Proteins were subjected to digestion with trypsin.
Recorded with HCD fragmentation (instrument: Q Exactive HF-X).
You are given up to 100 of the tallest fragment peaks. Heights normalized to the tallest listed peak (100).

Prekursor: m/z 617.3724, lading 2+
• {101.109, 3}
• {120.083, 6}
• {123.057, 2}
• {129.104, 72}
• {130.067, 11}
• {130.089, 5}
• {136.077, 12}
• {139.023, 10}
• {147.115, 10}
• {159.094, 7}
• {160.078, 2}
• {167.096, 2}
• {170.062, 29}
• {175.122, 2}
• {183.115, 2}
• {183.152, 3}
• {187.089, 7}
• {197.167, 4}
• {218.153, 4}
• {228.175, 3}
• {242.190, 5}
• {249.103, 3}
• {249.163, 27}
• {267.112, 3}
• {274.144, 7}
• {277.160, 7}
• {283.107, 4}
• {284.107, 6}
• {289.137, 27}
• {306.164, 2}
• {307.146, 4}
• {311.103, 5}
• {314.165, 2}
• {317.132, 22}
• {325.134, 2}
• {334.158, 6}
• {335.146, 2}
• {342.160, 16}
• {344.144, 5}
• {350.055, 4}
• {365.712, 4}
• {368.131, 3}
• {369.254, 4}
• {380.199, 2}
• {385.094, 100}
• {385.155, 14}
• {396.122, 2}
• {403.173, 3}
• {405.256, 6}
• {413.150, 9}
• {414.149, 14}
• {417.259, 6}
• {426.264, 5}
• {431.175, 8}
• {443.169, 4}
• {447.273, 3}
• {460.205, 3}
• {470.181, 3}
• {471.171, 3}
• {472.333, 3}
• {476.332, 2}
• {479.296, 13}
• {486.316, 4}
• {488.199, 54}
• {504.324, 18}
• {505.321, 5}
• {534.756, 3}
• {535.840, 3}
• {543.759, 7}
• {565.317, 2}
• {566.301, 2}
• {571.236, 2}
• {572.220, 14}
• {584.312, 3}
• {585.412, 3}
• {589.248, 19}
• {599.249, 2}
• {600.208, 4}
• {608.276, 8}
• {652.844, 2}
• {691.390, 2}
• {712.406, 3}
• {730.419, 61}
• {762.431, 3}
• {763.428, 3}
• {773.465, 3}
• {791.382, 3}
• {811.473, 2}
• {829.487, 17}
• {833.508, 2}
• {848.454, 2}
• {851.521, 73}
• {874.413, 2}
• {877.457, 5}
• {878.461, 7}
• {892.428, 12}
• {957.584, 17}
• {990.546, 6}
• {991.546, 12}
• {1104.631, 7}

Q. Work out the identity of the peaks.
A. 147.115 (y1 +K) | 730.419 (y7) | 365.712 (y7^2) | 829.487 (y8 +V) | 957.584 (y9 +K) | 479.296 (y9^2) | 535.840 (y10^2 +I) | 277.160 (b2 +YI) | 405.256 (b3 +K) | 504.324 (b4 +V) | 129.104 (y1-18) | 130.089 (y1-17) | 228.175 (y2-18) | 811.473 (y8-18) | 486.316 (b4-18) | 712.406 (b6-17) | 249.163 (a2) | 476.332 (a4) | 584.312 (int. PQGTTV) | 101.109 (Imm-K) | 136.077 (Imm-Y)

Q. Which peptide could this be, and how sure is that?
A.
- YIKVPQGTTVK: 0.98

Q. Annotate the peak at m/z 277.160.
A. It is b2 at m/z 277.160: the first 2 residues (YI), charge 1+.

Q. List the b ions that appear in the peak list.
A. b2, b3 and b4.